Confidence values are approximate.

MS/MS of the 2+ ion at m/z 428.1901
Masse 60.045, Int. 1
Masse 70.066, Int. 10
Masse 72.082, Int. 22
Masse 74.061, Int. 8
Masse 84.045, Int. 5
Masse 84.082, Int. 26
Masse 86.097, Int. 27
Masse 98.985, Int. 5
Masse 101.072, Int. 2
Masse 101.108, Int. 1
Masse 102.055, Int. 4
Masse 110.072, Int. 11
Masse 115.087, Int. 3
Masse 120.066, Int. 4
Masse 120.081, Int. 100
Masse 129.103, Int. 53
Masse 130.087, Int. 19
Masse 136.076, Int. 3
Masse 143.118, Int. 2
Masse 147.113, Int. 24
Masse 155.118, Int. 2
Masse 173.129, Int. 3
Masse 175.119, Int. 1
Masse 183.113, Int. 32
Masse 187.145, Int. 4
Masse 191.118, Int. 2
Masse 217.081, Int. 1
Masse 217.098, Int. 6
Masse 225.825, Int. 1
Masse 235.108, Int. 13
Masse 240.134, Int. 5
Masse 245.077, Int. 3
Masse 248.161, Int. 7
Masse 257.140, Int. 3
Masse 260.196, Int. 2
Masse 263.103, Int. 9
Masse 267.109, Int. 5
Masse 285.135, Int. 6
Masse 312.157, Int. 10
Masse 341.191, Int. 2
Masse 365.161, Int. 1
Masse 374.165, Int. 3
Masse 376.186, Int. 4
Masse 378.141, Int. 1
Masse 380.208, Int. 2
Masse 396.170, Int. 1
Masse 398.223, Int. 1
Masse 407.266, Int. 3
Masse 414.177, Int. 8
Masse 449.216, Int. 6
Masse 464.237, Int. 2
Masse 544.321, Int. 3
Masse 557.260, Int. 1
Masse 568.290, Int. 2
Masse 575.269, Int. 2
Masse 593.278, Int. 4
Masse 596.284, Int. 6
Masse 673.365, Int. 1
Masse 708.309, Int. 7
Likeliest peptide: FDESEKT
Match confidence: favoured, 75%
Interpreted peaks: [(60.045, "S immonium"), (74.061, "T immonium"), (84.045, "E-H2O immonium"), (84.082, "K-NH3 immonium"), (101.108, "K immonium"), (102.055, "y1-H2O+"), (120.066, "y1+"), (120.081, "F immonium"), (235.108, "a2+"), (248.161, "y2+"), (263.103, "b2+"), (464.237, "y4+"), (575.269, "y5-H2O+"), (593.278, "y5+"), (708.309, "y6+")]

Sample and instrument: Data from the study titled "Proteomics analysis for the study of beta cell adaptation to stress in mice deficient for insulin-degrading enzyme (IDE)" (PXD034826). The sample is from Mus musculus. The proteins had been digested by trypsin. MS used: timsTOF. Processing: isotope clusters collapsed and converted to charge 1; other peaks left as measured.